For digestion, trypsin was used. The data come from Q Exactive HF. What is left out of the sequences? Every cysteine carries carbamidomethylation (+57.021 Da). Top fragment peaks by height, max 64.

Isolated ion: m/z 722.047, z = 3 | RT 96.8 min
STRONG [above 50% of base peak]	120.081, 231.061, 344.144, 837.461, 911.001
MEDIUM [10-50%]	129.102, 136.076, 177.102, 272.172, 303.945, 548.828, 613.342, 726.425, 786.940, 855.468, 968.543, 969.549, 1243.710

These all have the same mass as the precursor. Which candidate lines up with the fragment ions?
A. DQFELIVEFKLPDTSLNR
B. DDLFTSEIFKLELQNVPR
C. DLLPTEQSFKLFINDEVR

Answer: B

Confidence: very strong
Fragment matches:
- Imm-F, 120.081
- b(2), 231.061
- y(2), 272.172
- b(3), 344.144
- y(9)(2+), 548.828
- y(5), 613.342
- y(6), 726.425
- y(13)(2+), 786.940
- y(14)(2+), 837.461
- y(7), 855.468
- y(15)(2+), 911.001
- y(8), 968.543
- y(8)+i, 969.549
- y(10), 1243.710